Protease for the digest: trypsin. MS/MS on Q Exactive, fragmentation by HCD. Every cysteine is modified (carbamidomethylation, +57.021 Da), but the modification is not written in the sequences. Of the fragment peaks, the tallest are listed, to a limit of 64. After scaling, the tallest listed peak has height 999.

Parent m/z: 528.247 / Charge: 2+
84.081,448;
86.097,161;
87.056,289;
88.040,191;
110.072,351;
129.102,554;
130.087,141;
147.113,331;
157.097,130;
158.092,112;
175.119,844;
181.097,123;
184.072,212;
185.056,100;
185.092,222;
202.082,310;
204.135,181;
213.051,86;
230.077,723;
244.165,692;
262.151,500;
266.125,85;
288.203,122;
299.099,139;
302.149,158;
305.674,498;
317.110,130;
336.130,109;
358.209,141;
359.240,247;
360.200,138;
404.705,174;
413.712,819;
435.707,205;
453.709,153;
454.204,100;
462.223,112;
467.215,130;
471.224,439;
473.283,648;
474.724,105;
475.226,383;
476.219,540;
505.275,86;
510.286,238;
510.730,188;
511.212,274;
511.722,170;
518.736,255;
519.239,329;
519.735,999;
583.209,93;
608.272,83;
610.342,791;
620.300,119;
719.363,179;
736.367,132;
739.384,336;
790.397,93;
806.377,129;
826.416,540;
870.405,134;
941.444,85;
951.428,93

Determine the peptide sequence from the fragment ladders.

Converting the precursor at m/z 528.247 (2+) to neutral mass gives 1054.479 Da.

The y-ion series, read from the C-terminus, with a start of 19.018 (water plus a proton):
y1 175.119: +156.101 = R
y2 288.203: +113.084 = L/I
y3 359.240: +71.037 = A
y4 473.283: +114.043 = N
y5 610.342: +137.059 = H
y6 739.384: +129.042 = E
y7 826.416: +87.032 = S
y8 941.444: +115.028 = D
The whole peptide (MH+) lies 114.04 above the last y ion, matching N

Start at 1.007 (a proton) and follow the b series from the N-terminus:
b2 230.077: +229.070 = a gap that may be D + N (this step gives no order)
b3 317.110: +87.033 = S
b5 583.209: +266.099 = a gap that may be E + H (this step gives no order)

Sequence matched: NDSEHNAIR (theoretical mass 1054.479 Da). These steps cannot tell L from I.

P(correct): 0.99
Fragment matches: 86.097 is L/I immonium; 87.056 is a1; 88.040 is D immonium; 110.072 is H immonium; 158.092 is y1-NH3; 175.119 is y1; 202.082 is a2; 213.051 is b2-NH3; 230.077 is b2; 288.203 is y2; 299.099 is b3-H2O; 305.674 is y5++; 317.110 is b3; 359.240 is y3; 404.705 is y7-H2O++; 413.712 is y7++; 462.223 is y8-H2O++; 471.224 is y8++; 473.283 is y4; 519.239 is prec-H2O++; 519.735 is prec-NH3++; 583.209 is b5; 610.342 is y5; 739.384 is y6; 826.416 is y7; 941.444 is y8